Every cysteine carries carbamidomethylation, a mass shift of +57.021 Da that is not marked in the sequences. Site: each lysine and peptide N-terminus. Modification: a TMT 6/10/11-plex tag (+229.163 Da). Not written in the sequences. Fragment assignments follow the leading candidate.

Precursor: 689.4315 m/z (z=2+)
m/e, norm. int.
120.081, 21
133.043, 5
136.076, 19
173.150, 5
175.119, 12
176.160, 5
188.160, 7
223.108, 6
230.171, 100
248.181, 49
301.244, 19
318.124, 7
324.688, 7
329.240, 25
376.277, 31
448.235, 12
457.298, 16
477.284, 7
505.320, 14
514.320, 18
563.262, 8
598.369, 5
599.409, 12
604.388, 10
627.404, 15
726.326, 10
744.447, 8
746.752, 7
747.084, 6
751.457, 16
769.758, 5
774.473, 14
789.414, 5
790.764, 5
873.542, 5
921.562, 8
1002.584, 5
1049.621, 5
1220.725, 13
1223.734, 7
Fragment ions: y1 +K (376.277) | y2 +E (505.320) | y3 +V (604.388) | y4 +F (751.457) | y6 +GI (921.562) | y7 +Q (1049.621) | b1 +V (329.240) | b2 +Q (457.298) | b3 +G (514.320) | b4 +I (627.404) | b5 +F (774.473) | b6 +V (873.542) | b7 +E (1002.584) | a1 (301.244) | a4 (599.409) | imm. F (120.081) | cleaved tag (230.171)
Rank 1: VQGIFVEK
P(correct): 99%
Other contenders: none found
Monoisotopic mass: 1376.8433 Da
Backbone bonds with an ion: 7 of 7
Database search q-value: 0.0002
Observed mass: 1376.848 Da

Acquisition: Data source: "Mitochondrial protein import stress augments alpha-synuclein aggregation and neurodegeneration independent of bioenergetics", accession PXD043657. The sample was obtained from Mus musculus. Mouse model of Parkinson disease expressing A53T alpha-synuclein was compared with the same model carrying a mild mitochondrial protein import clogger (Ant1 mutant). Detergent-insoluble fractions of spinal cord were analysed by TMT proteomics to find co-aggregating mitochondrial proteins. The sample: material: spinal cord, Triton X-100 insoluble fraction; extract: 0.5% Triton X-100 insoluble fraction. Proteolysis was carried out with trypsin. The peptides were measured on Orbitrap Fusion Lumos.